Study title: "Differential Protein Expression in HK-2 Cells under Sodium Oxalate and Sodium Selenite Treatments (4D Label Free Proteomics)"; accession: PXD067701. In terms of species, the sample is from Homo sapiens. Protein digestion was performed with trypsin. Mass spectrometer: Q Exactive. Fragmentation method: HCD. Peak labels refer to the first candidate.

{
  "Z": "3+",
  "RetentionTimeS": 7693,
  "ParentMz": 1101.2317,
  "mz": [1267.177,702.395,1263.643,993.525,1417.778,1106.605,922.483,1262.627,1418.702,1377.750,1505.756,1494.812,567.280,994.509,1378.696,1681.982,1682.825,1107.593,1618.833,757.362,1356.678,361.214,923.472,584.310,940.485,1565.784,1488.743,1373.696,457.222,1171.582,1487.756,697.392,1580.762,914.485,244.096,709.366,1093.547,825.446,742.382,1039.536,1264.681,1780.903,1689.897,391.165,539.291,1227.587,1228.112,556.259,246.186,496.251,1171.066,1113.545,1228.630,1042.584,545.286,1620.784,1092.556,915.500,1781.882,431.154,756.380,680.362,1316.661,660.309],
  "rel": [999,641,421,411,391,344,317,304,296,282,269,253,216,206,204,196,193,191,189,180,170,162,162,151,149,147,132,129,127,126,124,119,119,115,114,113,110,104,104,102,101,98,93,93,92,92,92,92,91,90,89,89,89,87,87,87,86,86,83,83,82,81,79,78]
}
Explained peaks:
- y8, 914.485
- y9 +K, 1042.584
- y12++ +PYD, 709.366
- y13 +Y, 1580.762
- y15 +VT, 1780.903
- y20++, 1113.545
- y21++ +D, 1171.066
- b2 +QD, 244.096
- b3 +F, 391.165
- b16, 1620.784
- b25++, 1356.678
Peptide call: QDFSLSVALDGGSMLVTYPYDKPVQTVENK (confidence 90%)
Molecular formula: C147H229N35O49S | Precursor mass error: +15.4 ppm | Intensity explained: 10% | Backbone bonds with an ion: 11 of 29 | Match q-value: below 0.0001 | From protein: Carboxypeptidase D (CPD, O75976) | Location: 1087-1116 | Protein's organism: Homo sapiens | Stretches of unproven order: Q1-D2, S4-L9, G11-L15, P19-D21, P23-Q25, T26-K30